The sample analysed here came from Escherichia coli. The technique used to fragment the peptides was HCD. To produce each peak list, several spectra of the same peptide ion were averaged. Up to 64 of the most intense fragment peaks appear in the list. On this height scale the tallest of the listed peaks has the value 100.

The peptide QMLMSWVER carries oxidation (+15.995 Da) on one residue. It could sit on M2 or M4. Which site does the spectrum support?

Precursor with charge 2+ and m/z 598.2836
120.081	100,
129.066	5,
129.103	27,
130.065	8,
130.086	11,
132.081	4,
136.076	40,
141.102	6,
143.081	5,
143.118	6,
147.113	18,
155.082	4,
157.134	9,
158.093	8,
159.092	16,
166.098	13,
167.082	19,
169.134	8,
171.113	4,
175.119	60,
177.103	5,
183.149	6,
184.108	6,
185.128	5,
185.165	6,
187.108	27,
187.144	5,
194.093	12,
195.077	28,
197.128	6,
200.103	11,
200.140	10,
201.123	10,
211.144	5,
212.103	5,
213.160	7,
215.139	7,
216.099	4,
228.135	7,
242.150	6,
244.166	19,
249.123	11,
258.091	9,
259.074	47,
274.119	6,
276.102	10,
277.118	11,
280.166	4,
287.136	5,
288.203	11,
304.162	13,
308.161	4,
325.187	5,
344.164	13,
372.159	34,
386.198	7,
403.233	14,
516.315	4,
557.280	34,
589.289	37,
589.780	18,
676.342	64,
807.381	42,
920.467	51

Modified at M2: QM[+15.9949]LMSWVER. b2 at 276.102, y6 at 807.381 and y7 at 920.467 will fit M2 but will not fit M4.

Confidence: very high, 99%
Peak identities: {"y1-NH3": 158.09, "imm. W": 159.09, "y1": 175.12, "b2-CH4SO": 212.10, "b2-H2O": 258.09, "b2-NH3": 259.07, "internal SW": 274.12, "b2": 276.10, "y2-NH3": 287.14, "y2": 304.16, "b3-CH4SO": 325.19, "b3-NH3": 372.16, "y3": 403.23, "y5": 676.34, "y6": 807.38, "y7": 920.47}